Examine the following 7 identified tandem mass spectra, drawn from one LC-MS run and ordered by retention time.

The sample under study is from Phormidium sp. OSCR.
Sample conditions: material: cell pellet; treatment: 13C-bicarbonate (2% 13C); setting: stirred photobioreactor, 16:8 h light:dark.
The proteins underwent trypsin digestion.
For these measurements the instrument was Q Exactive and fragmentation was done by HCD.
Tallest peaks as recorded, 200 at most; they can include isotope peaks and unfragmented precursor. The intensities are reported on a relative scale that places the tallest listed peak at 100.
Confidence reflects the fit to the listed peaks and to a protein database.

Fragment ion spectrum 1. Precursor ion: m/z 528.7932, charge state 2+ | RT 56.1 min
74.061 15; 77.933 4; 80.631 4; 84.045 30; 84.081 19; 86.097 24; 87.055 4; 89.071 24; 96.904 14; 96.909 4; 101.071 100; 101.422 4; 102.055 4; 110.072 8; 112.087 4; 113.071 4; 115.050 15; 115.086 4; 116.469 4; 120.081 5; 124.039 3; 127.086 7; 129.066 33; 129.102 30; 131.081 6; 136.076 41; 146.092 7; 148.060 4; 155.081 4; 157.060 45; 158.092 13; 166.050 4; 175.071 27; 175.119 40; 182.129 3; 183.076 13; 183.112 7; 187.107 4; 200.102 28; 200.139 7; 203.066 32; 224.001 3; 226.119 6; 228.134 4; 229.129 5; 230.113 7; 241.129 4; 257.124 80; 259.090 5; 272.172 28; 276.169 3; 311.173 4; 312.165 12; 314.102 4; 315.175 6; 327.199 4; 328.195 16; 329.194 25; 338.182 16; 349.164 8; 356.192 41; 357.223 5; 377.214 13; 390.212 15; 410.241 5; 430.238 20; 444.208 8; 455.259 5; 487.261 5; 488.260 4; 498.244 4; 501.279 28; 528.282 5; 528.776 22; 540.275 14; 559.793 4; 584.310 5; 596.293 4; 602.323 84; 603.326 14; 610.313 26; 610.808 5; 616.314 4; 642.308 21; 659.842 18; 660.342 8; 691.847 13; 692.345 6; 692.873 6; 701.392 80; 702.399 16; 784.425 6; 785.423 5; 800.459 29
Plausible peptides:
1) GAQVVTATPGR (confidence 99%)
Neutral mass: 1055.572 Da | Residues the ladder does not order: G1-A2, P9-G10
Fragment annotation: 101.071 [a(2)]; 602.323 [y(6)]; 701.392 [y(7)]; 257.124 [b(3)]; 356.192 [b(4)]; 175.119 [y(1)]; 129.066 [b(2)]; 84.045 [imm. Q-NH3]; 800.459 [y(8)]; 501.279 [y(5)]; 200.102 [AQ internal]; 610.313 [b(7)-NH3]; 329.194 [y(3)]; 430.238 [y(4)]; 702.399 [y(7) isotope]; 338.182 [b(4)-H2O]; 328.195 [a(4)]; 74.061 [imm. T]; 603.326 [y(6) isotope]; 158.092 [y(1)-NH3]; 312.165 [y(3)-NH3]; 200.139 [QV-CO internal]; 127.086 [PG-CO internal]; 229.129 [a(3)]; 584.310 [y(6)-H2O]; 455.259 [b(5)]; 155.081 [PG internal]; 112.087 [imm. R-NH3]; 228.134 [QV internal]

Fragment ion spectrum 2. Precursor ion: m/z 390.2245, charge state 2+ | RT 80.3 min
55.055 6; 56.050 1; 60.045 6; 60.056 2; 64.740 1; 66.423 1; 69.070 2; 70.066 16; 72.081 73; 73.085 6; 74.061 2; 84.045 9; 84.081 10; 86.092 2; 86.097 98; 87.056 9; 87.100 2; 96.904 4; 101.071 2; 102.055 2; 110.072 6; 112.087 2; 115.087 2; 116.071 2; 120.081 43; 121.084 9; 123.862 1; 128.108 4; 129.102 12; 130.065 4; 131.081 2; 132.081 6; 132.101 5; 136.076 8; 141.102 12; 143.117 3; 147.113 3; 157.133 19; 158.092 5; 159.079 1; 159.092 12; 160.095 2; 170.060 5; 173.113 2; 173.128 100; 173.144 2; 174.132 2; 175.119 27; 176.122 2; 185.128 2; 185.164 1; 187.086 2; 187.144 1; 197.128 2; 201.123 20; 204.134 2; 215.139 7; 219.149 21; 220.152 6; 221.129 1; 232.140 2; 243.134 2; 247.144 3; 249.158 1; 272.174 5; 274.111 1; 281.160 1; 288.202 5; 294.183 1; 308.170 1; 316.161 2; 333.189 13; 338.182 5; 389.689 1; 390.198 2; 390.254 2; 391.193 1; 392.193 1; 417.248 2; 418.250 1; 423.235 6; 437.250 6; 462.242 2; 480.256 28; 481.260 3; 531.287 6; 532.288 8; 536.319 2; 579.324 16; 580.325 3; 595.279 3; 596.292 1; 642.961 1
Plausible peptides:
1) SIVFTGR (confidence 90%)
Neutral mass: 778.434 Da | Residues the ladder does not order: S1-I2
Fragment annotation: 173.128 [a(2)]; 86.097 [imm. L/I]; 72.081 [imm. V]; 120.081 [imm. F]; 480.256 [y(4)]; 175.119 [y(1)]; 219.149 [VF-CO internal]; 201.123 [b(2)]; 579.324 [y(5)]; 333.189 [y(3)]; 121.084 [imm. F isotope]; 220.152 [VF-CO internal isotope]; 73.085 [imm. V isotope]; 60.045 [a(1)]; 158.092 [y(1)-NH3]; 580.325 [y(5) isotope]; 247.144 [VF internal]; 481.260 [y(4) isotope]; 316.161 [y(3)-NH3]; 87.100 [imm. L/I isotope]; 112.087 [imm. R-NH3]; 74.061 [imm. T]; 174.132 [a(2) isotope]; 232.140 [y(2)]; 176.122 [y(1) isotope]; 462.242 [y(4)-H2O]; 281.160 [y(5)-H2O++]

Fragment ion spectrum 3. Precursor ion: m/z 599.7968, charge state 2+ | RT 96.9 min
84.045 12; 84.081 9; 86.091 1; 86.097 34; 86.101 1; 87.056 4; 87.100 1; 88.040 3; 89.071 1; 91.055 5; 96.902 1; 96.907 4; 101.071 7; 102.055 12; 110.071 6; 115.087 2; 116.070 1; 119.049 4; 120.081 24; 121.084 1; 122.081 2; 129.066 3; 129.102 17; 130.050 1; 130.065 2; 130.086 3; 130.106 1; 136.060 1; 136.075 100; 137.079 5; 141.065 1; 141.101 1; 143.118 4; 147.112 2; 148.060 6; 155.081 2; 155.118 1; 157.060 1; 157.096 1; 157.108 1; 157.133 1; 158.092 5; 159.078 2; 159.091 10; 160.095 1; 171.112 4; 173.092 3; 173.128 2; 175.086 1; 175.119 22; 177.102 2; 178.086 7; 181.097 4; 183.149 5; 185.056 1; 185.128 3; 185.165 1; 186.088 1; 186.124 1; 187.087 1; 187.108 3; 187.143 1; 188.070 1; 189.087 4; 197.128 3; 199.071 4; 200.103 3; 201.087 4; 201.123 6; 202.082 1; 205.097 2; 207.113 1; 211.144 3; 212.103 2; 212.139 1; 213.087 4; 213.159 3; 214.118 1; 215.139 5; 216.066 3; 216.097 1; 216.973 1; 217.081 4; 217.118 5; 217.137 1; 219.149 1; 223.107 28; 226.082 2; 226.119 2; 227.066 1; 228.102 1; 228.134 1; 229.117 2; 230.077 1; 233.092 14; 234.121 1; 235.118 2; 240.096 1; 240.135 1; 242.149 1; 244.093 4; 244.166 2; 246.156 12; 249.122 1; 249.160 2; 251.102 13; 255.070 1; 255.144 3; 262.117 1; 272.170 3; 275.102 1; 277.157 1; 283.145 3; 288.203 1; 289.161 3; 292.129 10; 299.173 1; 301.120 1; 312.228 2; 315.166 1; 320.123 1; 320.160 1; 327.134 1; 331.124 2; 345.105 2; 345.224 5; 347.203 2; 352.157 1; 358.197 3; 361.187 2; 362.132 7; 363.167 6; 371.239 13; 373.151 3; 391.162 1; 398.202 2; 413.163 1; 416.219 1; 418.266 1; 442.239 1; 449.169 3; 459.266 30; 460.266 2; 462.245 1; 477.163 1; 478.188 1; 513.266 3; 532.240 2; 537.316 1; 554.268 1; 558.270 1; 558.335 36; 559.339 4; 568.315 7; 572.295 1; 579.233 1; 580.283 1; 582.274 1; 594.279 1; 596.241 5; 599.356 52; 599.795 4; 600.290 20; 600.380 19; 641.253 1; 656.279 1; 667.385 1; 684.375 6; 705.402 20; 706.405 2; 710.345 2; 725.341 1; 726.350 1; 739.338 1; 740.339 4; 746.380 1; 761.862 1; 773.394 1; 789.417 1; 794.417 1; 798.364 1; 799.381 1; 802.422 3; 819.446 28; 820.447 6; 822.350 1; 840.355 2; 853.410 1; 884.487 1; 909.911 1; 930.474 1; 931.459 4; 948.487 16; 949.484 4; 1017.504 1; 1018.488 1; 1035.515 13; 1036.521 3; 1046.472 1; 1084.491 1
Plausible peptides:
1) YSENFVNVAR (confidence 99%)
Neutral mass: 1197.579 Da | Residues the ladder does not order: none
Fragment annotation: 136.075 [imm. Y]; 558.335 [y(5)]; 459.266 [y(4)]; 223.107 [a(2)]; 819.446 [y(7)]; 120.081 [imm. F]; 175.119 [y(1)]; 705.402 [y(6)]; 948.487 [y(8)]; 233.092 [b(2)-H2O]; 251.102 [b(2)]; 1035.515 [y(9)]; 102.055 [imm. E]; 246.156 [y(2)]; 84.045 [imm. E-H2O]; 362.132 [b(3)-H2O]; 820.447 [y(7) isotope]; 158.092 [y(1)-NH3]; 137.079 [imm. Y isotope]; 345.224 [y(3)]; 199.071 [SE-H2O internal]; 559.339 [y(5) isotope]; 244.093 [EN internal]; 931.459 [y(8)-NH3]; 87.056 [imm. N]; 171.112 [VA internal]; 143.118 [VA-CO internal]; 949.484 [y(8) isotope]; 217.081 [SE internal]; 189.087 [SE-CO internal]; 599.795 [prec++]; 802.422 [y(7)-NH3]; 1036.521 [y(9) isotope]; 373.151 [ENF-H2O internal]; 460.266 [y(4) isotope]; 331.124 [SEN internal]; 706.405 [y(6) isotope]; 226.082 [EN-H2O internal]; 361.187 [NFV internal]; 1017.504 [y(9)-H2O]; 121.084 [imm. F isotope]; 216.097 [EN-CO internal]; 391.162 [ENF internal]; 1018.488 [y(9)-NH3]; 930.474 [y(8)-H2O]; 157.108 [y(1)-H2O]; 477.163 [b(4)-NH3]; 214.118 [VN internal]; 641.253 [b(5)]; 442.239 [y(4)-NH3]; 262.117 [NF internal]; 234.121 [NF-CO internal]; 186.124 [VN-CO internal]

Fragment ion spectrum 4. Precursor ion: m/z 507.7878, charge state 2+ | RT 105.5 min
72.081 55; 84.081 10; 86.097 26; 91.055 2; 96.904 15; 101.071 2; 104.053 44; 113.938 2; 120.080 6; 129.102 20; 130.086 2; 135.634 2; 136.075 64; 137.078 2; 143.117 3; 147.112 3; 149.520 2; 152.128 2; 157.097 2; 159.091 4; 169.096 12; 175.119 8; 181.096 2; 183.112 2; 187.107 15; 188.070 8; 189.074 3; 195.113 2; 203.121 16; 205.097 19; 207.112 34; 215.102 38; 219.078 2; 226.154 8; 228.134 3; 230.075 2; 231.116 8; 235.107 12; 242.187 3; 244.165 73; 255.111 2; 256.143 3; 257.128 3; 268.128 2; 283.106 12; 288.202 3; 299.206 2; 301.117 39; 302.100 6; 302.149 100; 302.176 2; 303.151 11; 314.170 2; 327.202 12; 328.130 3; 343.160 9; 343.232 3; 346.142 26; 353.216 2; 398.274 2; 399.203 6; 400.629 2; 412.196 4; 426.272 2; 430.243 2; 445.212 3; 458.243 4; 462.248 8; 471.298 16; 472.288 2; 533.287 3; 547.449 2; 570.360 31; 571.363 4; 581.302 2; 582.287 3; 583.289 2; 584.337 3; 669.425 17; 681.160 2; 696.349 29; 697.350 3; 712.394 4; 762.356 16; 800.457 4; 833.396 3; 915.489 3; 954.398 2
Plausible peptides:
1) VDMVVGAVPK (confidence 99%)
Neutral mass: 1013.561 Da | Residues the ladder does not order: G6-A7
Fragment annotation: 244.165 [y(2)]; 72.081 [imm. V]; 104.053 [imm. M]; 215.102 [b(2)]; 570.360 [y(6)]; 346.142 [b(3)]; 129.102 [y(1)-H2O]; 669.425 [y(7)]; 471.298 [y(5)]; 187.107 [a(2)]; 327.202 [VVGA internal]; 84.081 [imm. K-NH3]; 226.154 [y(2)-H2O]; 800.457 [y(8)]; 458.243 [y(9)++]; 571.363 [y(6) isotope]; 328.130 [b(3)-H2O]; 915.489 [y(9)]; 445.212 [b(4)]; 228.134 [VGA internal]; 147.112 [y(1)]; 343.232 [y(3)]; 130.086 [y(1)-NH3]

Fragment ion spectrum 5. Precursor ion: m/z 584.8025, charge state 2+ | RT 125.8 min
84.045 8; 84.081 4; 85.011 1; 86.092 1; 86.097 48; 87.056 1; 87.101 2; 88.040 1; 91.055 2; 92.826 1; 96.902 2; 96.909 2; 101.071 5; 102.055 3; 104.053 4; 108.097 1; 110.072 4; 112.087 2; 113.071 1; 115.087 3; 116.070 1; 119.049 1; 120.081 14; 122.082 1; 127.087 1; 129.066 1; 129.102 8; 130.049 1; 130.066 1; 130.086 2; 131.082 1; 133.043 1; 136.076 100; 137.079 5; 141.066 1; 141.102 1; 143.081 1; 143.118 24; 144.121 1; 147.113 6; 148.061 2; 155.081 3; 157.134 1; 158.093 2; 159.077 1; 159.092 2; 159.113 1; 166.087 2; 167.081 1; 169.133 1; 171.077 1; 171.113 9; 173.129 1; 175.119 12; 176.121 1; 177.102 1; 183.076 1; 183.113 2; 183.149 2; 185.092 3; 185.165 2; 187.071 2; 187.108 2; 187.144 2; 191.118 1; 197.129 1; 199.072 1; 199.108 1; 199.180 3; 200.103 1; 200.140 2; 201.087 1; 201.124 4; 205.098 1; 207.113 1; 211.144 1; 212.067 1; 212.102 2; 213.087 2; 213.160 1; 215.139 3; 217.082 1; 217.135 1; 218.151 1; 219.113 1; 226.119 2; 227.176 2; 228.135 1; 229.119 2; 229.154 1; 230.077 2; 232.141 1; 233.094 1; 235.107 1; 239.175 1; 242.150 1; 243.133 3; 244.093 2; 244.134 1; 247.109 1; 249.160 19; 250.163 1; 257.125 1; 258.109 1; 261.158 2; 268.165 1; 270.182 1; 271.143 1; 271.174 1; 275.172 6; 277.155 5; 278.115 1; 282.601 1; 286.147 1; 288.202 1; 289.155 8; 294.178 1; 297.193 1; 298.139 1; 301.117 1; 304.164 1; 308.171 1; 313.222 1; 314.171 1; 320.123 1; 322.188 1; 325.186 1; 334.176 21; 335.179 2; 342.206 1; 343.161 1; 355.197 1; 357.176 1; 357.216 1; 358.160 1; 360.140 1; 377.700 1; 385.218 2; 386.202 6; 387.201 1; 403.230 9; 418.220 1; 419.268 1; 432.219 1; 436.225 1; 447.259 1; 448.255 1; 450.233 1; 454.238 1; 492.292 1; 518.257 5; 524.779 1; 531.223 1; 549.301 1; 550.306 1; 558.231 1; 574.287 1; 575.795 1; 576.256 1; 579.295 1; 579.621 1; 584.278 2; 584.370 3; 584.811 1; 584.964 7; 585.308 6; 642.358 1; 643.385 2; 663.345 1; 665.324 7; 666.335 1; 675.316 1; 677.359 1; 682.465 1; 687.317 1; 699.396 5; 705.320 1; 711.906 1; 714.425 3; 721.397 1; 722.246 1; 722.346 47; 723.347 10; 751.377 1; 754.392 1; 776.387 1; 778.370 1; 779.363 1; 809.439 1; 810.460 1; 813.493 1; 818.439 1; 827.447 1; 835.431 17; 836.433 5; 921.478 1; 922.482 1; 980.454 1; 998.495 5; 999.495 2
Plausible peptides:
1) GLYLGFDQGAK (confidence 99%)
Neutral mass: 1167.590 Da | Residues the ladder does not order: G1-L2
Fragment annotation: 136.076 [imm. Y]; 86.097 [imm. L/I]; 722.346 [y(7)]; 143.118 [a(2)]; 334.176 [b(3)]; 249.160 [LY-CO internal]; 835.431 [y(8)]; 120.081 [imm. F]; 723.347 [y(7) isotope]; 171.113 [b(2)]; 403.230 [y(4)]; 129.102 [y(1)-H2O]; 84.045 [imm. Q-NH3]; 665.324 [y(6)]; 275.172 [y(3)]; 147.113 [y(1)]; 386.202 [y(4)-NH3]; 277.155 [LY internal]; 101.071 [imm. Q]; 518.257 [y(5)]; 998.495 [y(9)]; 836.433 [y(8) isotope]; 137.079 [imm. Y isotope]; 201.124 [y(2)-NH3]; 84.081 [imm. K-NH3]; 87.101 [imm. L/I isotope]; 385.218 [y(4)-H2O]; 999.495 [y(9) isotope]; 200.140 [y(2)-H2O]; 335.179 [b(3) isotope]; 130.086 [y(1)-NH3]; 244.093 [DQ internal]; 250.163 [LY-CO internal isotope]; 320.123 [GFD internal]; 144.121 [a(2) isotope]; 88.040 [imm. D]; 218.151 [y(2)]; 705.320 [y(7)-NH3]; 177.102 [GF-CO internal]; 419.268 [a(4)]; 129.066 [GA internal]; 575.795 [prec-H2O++]; 205.098 [GF internal]; 257.125 [QGA internal]; 447.259 [b(4)]; 418.220 [y(8)++]

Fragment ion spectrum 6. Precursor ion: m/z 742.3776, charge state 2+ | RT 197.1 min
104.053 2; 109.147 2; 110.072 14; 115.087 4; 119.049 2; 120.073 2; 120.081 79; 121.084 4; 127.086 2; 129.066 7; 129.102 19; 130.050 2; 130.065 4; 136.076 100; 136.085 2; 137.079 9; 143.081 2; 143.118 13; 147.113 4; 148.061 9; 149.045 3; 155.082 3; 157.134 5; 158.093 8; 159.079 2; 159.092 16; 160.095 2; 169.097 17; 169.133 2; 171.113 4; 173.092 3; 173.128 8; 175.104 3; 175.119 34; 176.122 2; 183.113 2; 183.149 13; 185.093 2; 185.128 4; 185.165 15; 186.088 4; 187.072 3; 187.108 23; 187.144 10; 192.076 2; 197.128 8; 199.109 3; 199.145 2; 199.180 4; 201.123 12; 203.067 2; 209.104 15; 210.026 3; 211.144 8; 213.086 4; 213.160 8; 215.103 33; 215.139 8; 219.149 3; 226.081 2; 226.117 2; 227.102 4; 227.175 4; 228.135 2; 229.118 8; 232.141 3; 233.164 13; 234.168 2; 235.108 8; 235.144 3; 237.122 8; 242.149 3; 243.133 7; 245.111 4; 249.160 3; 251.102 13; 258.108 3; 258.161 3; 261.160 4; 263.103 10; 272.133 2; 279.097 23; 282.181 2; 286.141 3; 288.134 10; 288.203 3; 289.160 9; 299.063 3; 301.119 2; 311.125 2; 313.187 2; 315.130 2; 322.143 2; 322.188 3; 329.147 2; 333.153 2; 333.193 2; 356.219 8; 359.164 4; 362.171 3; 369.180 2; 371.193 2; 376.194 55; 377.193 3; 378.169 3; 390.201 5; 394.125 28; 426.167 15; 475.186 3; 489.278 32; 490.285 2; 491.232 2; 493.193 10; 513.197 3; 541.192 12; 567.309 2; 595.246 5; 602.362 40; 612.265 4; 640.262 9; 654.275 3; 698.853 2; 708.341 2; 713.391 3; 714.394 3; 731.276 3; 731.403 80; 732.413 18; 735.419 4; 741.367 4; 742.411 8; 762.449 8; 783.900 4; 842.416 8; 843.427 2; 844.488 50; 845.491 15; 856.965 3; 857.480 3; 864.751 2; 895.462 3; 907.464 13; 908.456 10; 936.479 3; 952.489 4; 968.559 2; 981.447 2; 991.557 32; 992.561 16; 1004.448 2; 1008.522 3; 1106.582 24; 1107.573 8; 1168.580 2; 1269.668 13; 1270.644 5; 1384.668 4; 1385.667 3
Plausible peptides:
1) VDYDFIELISNR (confidence 99%)
Neutral mass: 1482.741 Da | Residues the ladder does not order: none
Fragment annotation: 136.076 [imm. Y]; 731.403 [y(6)]; 120.081 [imm. F]; 376.194 [y(3)]; 844.488 [y(7)]; 602.362 [y(5)]; 175.119 [y(1)]; 215.103 [b(2)]; 991.557 [y(8)]; 489.278 [y(4)]; 394.125 [DYD internal]; 1106.582 [y(9)]; 279.097 [DY internal]; 187.108 [a(2)]; 732.413 [y(6) isotope]; 992.561 [y(8) isotope]; 845.491 [y(7) isotope]; 426.167 [YDF internal]; 233.164 [FI-CO internal]; 251.102 [DY-CO internal]; 541.192 [DYDF internal]; 201.123 [IS internal]; 263.103 [DF internal]; 493.193 [b(4)]; 640.262 [b(5)]; 137.079 [imm. Y isotope]; 289.160 [y(2)]; 173.128 [IS-CO internal]; 158.093 [y(1)-NH3]; 215.139 [IE-CO internal]; 356.219 [IEL internal]; 235.108 [DF-CO internal]; 243.133 [IE internal]; 390.201 [FIE internal]; 359.164 [y(3)-NH3]; 199.180 [LI-CO internal]; 227.175 [LI internal]; 1384.668 [y(11)]; 612.265 [a(5)]; 261.160 [FI internal]; 121.084 [imm. F isotope]; 475.186 [b(4)-H2O]; 378.169 [b(3)]; 377.193 [y(3) isotope]; 1385.667 [y(11) isotope]; 713.391 [y(6)-H2O]; 183.113 [IS-H2O internal]; 490.285 [y(4) isotope]; 272.133 [y(2)-NH3]; 234.168 [FI-CO internal isotope]; 176.122 [y(1) isotope]

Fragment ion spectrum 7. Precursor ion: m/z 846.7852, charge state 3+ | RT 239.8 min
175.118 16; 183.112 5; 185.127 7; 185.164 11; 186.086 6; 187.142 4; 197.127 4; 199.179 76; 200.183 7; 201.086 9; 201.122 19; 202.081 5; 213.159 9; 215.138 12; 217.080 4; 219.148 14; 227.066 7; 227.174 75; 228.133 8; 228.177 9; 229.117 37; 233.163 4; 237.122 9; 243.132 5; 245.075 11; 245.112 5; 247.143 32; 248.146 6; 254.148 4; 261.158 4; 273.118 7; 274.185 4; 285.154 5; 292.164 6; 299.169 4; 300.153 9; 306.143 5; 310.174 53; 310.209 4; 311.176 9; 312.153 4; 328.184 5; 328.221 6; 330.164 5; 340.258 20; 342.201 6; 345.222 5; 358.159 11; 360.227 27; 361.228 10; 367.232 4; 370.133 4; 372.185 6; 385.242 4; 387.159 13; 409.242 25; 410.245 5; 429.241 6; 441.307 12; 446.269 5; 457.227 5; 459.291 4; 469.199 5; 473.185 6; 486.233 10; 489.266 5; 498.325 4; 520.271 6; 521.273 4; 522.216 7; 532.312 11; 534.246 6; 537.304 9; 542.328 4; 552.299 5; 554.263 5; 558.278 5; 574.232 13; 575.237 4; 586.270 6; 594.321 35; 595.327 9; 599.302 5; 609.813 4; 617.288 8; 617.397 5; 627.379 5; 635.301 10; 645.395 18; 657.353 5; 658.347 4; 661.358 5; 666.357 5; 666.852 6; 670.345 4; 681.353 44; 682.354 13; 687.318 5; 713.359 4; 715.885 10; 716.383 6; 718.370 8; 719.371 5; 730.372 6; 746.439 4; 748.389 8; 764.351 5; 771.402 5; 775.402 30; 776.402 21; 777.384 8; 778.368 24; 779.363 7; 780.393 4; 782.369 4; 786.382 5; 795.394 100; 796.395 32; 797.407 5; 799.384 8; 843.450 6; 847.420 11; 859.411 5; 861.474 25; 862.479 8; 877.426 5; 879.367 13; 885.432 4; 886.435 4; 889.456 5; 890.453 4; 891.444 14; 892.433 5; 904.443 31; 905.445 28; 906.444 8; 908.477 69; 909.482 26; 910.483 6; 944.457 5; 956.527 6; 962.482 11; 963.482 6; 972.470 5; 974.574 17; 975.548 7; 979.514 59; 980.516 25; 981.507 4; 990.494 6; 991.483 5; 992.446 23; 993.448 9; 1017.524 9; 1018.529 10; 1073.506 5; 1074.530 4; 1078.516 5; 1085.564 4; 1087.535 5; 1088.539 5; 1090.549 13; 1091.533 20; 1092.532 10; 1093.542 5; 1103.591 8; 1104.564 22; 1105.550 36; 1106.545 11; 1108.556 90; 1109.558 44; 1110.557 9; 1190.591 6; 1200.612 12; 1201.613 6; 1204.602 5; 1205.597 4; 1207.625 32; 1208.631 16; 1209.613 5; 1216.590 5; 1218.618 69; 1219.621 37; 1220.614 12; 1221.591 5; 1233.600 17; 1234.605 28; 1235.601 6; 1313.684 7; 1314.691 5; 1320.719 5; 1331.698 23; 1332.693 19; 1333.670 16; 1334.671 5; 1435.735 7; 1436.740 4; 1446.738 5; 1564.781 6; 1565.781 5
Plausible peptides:
1) IILTGFTDIEDLVEAINSGQVYK (confidence 99%)
Neutral mass: 2537.334 Da | Residues the ladder does not order: Y22-K23
Fragment annotation: 795.394 [y(7)]; 1108.556 [y(10)]; 199.179 [a(2)]; 227.174 [b(2)]; 1218.618 [b(11)]; 908.477 [y(8)]; 979.514 [y(9)]; 310.174 [y(2)]; 1109.558 [y(10) isotope]; 681.353 [y(6)]; 1219.621 [b(11) isotope]; 229.117 [DI internal]; 594.321 [y(5)]; 796.395 [y(7) isotope]; 1207.625 [y(11)]; 909.482 [y(8) isotope]; 861.474 [b(8)]; 409.242 [y(3)]; 980.516 [y(9) isotope]; 778.368 [y(7)-NH3]; 1331.698 [b(12)]; 1091.533 [y(10)-NH3]; 340.258 [b(3)]; 201.122 [DI-CO internal]; 1332.693 [b(12) isotope]; 645.395 [b(6)]; 1208.631 [y(11) isotope]; 891.444 [y(8)-NH3]; 682.354 [y(6) isotope]; 387.159 [NSGQ internal]; 1090.549 [y(10)-H2O]; 1220.614 [b(11) 2nd isotope]; 441.307 [b(4)]; 215.138 [LT internal]; 1200.612 [b(11)-H2O]; 358.159 [DIE internal]; 245.075 [ED internal]; 962.482 [y(9)-NH3]; 185.164 [LV-CO internal]; 1092.532 [y(10)-NH3 isotope]; 537.304 [y(4)]; 300.153 [VEA internal]; 1110.557 [y(10) 2nd isotope]; 201.086 [EA internal]; 595.327 [y(5) isotope]; 213.159 [LV internal]; 228.177 [b(2) isotope]; 311.176 [y(2) isotope]; 777.384 [y(7)-H2O]; 862.479 [b(8) isotope]; 1103.591 [b(10)]; 718.370 [y(13)++]; 228.133 [IN internal]; 1435.735 [y(13)]; 200.183 [a(2) isotope]; 227.066 [ED-H2O internal]; 273.118 [SGQ internal]; 185.127 [AI internal]; 1313.684 [b(12)-H2O]; 342.201 [LVE internal]; 843.450 [b(8)-H2O]; 1201.613 [b(11)-H2O isotope]; 520.271 [y(4)-NH3]; 292.164 [y(2)-H2O]; 473.185 [DIED internal]; 328.221 [ILT internal]; 186.086 [GQ internal]; 1564.781 [y(14)]; 372.185 [INSG internal]; 963.482 [y(9)-NH3 isotope]; 910.483 [y(8) 2nd isotope]; 1190.591 [y(11)-NH3]; 330.164 [TDI internal]; 457.227 [EDLV internal]; 1565.781 [y(14) isotope]; 1314.691 [b(12)-H2O isotope]; 202.081 [NS internal]; 243.132 [IE internal]; 328.184 [DLV internal]; 306.143 [TGF internal]; 1093.542 [y(10)-NH3 2nd isotope]; 1204.602 [y(22)-NH3++]; 410.245 [y(3) isotope]; 627.379 [b(6)-H2O]; 285.154 [GQV internal]; 617.397 [a(6)]; 1320.719 [y(12)]; 498.325 [b(5)]; 746.439 [b(7)]; 197.127 [LT-H2O internal]; 187.142 [LT-CO internal]; 217.080 [TD internal]; 521.273 [y(4)-NH3 isotope]; 385.242 [ILTG internal]; 310.209 [ILT-H2O internal]; 1436.740 [y(13) isotope]; 312.153 [TDI-H2O internal]; 299.169 [AIN internal]